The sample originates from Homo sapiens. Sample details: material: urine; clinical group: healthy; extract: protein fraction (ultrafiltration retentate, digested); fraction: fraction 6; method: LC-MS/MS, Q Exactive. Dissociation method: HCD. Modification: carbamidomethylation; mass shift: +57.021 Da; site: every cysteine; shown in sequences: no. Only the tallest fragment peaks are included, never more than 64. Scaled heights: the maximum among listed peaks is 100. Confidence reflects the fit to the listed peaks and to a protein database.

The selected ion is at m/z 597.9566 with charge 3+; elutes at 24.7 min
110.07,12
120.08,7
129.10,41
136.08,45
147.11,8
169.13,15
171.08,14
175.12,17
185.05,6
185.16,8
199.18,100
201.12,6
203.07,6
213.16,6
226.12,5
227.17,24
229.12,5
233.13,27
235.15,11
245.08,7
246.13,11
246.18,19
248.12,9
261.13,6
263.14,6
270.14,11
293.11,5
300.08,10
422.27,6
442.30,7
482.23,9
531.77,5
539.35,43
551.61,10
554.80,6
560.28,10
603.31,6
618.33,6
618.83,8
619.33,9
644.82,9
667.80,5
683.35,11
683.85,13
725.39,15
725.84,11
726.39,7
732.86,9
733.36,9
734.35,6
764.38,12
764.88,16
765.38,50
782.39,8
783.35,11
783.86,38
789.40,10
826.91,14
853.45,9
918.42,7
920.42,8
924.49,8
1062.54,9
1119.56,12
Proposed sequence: IIDSDEGPECHPPVKV, probability 90%
PTMs: only the fixed ones
Calculated monoisotopic mass: 1790.8509 Da
Precursor mass error: -1.6 ppm
Matched intensity: 30%
Source protein: Desmocollin-1 (DSC1, Q08554)
Residues: 462-477
Observed mass: 1790.848 Da
Residues the ladder does not order: S4-E6, P8-H11, P13-V14, K15-V16
Ions assigned:
199.18  a2
539.35  y5
227.17  b2
246.18  y2
1119.56  y10
110.07  immonium H
725.84  y13^2
783.35  y14^2
560.28  y10^2
1062.54  y9
442.30  y4
422.27  int(PPVK)
531.77  y9^2